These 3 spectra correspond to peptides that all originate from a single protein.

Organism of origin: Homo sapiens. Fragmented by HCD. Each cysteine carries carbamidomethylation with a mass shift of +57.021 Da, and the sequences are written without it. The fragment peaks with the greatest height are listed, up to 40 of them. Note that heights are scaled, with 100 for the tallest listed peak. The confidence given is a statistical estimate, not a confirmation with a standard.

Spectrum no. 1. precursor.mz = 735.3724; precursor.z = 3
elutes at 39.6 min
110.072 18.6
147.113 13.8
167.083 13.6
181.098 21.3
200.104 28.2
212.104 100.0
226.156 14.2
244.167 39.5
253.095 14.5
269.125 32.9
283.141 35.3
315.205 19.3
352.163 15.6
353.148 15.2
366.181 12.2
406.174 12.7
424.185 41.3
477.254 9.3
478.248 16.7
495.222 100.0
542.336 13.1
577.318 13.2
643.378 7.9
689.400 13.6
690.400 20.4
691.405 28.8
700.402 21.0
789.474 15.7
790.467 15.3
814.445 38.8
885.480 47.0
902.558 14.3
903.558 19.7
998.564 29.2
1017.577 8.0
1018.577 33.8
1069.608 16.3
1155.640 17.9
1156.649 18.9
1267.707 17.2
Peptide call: [Gln->pyro-Glu]-QTPNASSPGNPTALANGTVQAPK
Probability correct: 0.99
Interpreted peaks:
- 147.113: y1
- 200.104: int(QA)
- 212.104: int(PN)
- 226.156: y2-18
- 244.167: y2
- 269.125: int(PGN)
- 283.141: int(PNA)
- 315.205: y3
- 366.181: int(PGNP)
- 406.174: b4-18
- 424.185: b4
- 495.222: b5
- 542.336: y5
- 577.318: y12-17^2+
- 643.378: y6
- 700.402: y7
- 814.445: y8
- 885.480: y9
- 998.564: y10
- 1069.608: y11
- 1267.707: y13

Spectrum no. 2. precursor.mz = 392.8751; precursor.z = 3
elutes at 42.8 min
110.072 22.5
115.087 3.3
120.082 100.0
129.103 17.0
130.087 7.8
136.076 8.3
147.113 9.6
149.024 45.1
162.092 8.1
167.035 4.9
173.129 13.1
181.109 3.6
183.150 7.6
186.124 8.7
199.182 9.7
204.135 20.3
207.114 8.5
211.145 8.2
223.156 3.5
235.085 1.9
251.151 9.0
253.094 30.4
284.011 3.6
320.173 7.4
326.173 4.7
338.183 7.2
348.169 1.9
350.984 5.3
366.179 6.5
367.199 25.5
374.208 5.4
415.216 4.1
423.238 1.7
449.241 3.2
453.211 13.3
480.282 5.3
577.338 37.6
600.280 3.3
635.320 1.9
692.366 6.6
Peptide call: FSLHDPLYGK
Probability correct: 0.99
Interpreted peaks:
- 110.072: immonium H
- 120.082: immonium F
- 129.103: y1-18
- 130.087: y1-17
- 136.076: immonium Y
- 147.113: y1
- 183.150: int(PL-28)
- 186.124: y2-18
- 204.135: y2
- 207.114: a2
- 211.145: int(PL)
- 223.156: int(LH-28)
- 251.151: int(LH)
- 253.094: int(HD)
- 320.173: int(SLH-18)
- 326.173: int(DPL)
- 338.183: int(SLH)
- 366.179: int(LHD)
- 367.199: y3
- 374.208: int(PLY)
- 415.216: y7^2+
- 453.211: int(SLHD)
- 480.282: y4
- 577.338: y5
- 600.280: b5
- 692.366: y6

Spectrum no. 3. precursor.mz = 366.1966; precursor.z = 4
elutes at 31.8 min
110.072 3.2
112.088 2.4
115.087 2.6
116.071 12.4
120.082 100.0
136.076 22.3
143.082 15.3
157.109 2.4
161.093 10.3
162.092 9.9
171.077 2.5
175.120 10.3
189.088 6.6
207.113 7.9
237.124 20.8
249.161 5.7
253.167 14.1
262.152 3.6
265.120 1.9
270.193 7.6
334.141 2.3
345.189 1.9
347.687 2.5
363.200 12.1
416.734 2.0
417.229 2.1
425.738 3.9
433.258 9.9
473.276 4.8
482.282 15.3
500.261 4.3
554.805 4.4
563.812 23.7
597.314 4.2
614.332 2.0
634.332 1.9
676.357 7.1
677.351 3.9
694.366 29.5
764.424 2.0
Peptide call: FSTYLRPPHTSR
Probability correct: 0.99
Interpreted peaks:
- 110.072: immonium H
- 112.088: immonium R-17
- 120.082: immonium F
- 136.076: immonium Y
- 157.109: y1-18
- 161.093: int(ST-28)
- 171.077: int(ST-18)
- 175.120: y1
- 189.088: int(ST)
- 207.113: a2
- 237.124: int(TY-28)
- 262.152: y2
- 265.120: int(TY)
- 270.193: int(LR)
- 345.189: y3-18
- 347.687: y6^2+
- 363.200: y3
- 416.734: y7-18^2+
- 417.229: y7-17^2+
- 425.738: y7^2+
- 433.258: int(YLR)
- 473.276: y8-18^2+
- 482.282: y8^2+
- 500.261: y4
- 554.805: y9-18^2+
- 563.812: y9^2+
- 597.314: y5
- 614.332: y10^2+
- 676.357: y6-18
- 694.366: y6

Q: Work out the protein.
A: Lysophospholipid acyltransferase LPCAT4 (LPCAT4, Q643R3).

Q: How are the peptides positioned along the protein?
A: FSLHDPLYGK (472-481), FSTYLRPPHTSR (483-494), QTPNASSPGNPTALANGTVQAPK (498-520).

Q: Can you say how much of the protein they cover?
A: They cover 9% of the protein, 45 of its 524 residues.